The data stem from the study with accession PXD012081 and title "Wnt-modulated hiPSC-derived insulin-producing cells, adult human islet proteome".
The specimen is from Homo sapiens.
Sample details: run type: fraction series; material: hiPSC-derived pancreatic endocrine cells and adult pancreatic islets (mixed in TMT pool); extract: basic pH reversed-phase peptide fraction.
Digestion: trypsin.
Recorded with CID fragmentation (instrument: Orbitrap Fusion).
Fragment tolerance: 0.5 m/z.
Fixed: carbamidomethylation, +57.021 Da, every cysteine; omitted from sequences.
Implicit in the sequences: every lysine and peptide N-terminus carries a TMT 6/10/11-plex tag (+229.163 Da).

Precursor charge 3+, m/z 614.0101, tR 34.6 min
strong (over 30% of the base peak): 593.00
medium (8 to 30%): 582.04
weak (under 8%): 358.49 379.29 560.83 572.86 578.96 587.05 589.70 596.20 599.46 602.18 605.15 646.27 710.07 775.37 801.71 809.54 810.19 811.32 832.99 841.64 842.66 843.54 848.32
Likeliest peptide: QQIGSSAM[+15.9949]PYKR
Confidence: probable, 90%
PTMs: oxidation on M8 | Elemental formula: C74[13C]8H136N20[15N]2O23S | Calculated mass: 1839.0078 Da | Explained intensity: 62% | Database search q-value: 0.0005 | Protein: Adenylosuccinate lyase (ADSL, P30566) | Residues: 285-296 | Species: Homo sapiens | Neutral mass: 1839.008 Da
Annotated peaks: 593.00 y8^2+, 599.46 b3